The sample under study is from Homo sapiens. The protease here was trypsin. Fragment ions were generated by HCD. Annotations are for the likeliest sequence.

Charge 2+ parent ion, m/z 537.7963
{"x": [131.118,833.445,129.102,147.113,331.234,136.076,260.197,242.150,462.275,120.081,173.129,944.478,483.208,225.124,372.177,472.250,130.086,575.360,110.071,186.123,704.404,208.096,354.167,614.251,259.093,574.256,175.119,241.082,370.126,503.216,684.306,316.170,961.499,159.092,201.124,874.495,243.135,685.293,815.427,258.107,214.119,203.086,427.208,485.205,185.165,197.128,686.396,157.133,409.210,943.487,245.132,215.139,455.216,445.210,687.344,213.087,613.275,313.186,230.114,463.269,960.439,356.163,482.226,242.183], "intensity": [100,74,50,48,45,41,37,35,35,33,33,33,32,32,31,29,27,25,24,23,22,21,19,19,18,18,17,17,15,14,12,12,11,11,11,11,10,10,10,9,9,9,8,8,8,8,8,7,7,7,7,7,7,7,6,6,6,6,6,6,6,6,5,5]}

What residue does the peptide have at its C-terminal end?
That is lysine (K).

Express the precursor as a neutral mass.
That works out to 1073.578 Da: (m/z − 1.00728) × 2.

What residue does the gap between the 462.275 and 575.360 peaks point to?
gap=113.085; residue=leucine or isoleucine (L/I); residue mass=113.084

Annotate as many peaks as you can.
y1 147.113
y2 260.197
y3 331.234
y4 462.275
y5 575.360
y6 704.404
y7 833.445
y8 961.499
b2 242.150
y1-H2O 129.102
y1-NH3 130.086
y6-H2O 686.396
y7-H2O 815.427
y8-H2O 943.487
y8-NH3 944.478
y8-H2O++ 472.250
b2-NH3 225.124
b3-NH3 354.167
b4-H2O 482.226
b4-NH3 483.208
internal MA 203.086
internal EL-CO 215.139
internal QE-CO 230.114
internal EE-H2O 241.082
internal EL 243.135
internal LM 245.132
internal QE 258.107
internal EE 259.093
internal LMA 316.170
internal EEL 372.177
internal ELMA 445.210
internal EELM 503.216

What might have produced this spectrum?
LQEELMALK
Confidence: 99%